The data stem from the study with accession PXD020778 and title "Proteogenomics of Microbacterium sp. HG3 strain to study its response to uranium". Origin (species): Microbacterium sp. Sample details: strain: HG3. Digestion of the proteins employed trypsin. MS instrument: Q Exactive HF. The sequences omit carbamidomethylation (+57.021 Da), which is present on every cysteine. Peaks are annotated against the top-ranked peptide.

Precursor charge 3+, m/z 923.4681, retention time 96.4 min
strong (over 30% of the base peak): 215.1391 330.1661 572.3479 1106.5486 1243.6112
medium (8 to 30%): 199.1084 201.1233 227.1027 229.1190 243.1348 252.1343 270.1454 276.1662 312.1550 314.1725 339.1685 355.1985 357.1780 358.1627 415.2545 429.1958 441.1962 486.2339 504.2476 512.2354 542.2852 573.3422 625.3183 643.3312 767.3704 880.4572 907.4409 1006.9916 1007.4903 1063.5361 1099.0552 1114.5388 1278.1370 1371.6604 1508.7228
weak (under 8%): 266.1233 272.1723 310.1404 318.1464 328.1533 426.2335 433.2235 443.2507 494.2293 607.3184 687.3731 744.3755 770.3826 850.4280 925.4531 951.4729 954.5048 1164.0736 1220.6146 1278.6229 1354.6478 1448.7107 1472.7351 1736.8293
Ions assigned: 276.17 (y2 +TR); 767.37 (y6); 880.46 (y7 +L); 1106.55 (y9 +PE); 1243.61 (y10 +H); 1371.66 (y11 +Q); 1508.72 (y12 +H); 1736.83 (y14 +DL); 925.45 (y15++ +I); 1006.99 (y16++ +Y); 1063.54 (y17++ +L); 1099.06 (y18++ +A); 215.14 (b2 +TI); 330.17 (b3 +D); 443.25 (b4 +L); 643.33 (b6 +EA); 1354.65 (y11-NH3); 312.16 (b3-H2O); 625.32 (b6-H2O); 415.25 (a4); 199.11 (int(PE-CO)); 201.12 (int(LS)); 227.10 (int(PE)); 229.12 (int(ID)); 243.13 (int(LE)); 266.12 (int(HQ)); 314.17 (int(LEA)); 358.16 (int(DLE)); 429.20 (int(DLEA)); 1007.49 (y16++ M+1)
Best candidate: TIDLEALYIDLHQHPELSFQETR
Confidence in the match: almost certain
Modified residues: none
Chemical formula: C124H190N32O40
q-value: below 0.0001
Precursor neutral mass: 2767.382 Da
Residues the ladder does not order: T1-I2, D10-L11, P15-E16, S18-E21, T22-R23